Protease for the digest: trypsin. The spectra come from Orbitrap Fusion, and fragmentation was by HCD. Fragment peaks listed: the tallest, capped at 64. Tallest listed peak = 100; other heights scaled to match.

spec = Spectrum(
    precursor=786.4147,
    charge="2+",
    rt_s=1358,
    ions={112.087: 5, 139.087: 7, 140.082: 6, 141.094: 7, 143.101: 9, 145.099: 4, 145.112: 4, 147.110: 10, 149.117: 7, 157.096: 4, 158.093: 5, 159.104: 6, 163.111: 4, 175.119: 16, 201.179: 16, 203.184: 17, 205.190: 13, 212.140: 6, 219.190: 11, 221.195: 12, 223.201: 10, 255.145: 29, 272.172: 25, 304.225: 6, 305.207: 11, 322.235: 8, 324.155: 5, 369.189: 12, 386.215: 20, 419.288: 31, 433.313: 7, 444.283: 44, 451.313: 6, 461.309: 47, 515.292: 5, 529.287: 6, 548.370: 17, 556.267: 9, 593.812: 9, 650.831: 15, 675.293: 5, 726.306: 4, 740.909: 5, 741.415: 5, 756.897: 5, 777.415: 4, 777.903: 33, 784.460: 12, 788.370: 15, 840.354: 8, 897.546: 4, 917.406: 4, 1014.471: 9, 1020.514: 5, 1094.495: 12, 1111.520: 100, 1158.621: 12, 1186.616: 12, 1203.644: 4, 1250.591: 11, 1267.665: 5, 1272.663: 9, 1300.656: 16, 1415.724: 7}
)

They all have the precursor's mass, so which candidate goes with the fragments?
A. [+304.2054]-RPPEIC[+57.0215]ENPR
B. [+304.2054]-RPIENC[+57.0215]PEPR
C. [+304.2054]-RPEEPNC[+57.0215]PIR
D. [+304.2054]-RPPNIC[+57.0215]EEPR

Best fit: A
Totals of matched b and y ions: 17 for A, 8 for B, 5 for C and 9 for D.

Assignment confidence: firm
Matched peaks:
y9 1111.520
b1 461.309
p-NH3++ 777.903
y2-NH3 255.145
y2 272.172
y3 386.215
b8 1300.656
y1 175.119
b8++ 650.831
y6 788.370
y3-NH3 369.189
b4 784.460
y9-NH3 1094.495
b7 1186.616
a7 1158.621
y8 1014.471
y9++ 556.267
a8 1272.663
b7++ 593.812
a1 433.313
b6++ 529.287
y5 675.293
int. PPE 324.155
immonium R-NH3 112.087
y1-NH3 158.093
b5 897.546
p-H2O++ 777.415
int. PPEIC[+57.0215]E 726.306
y7 917.406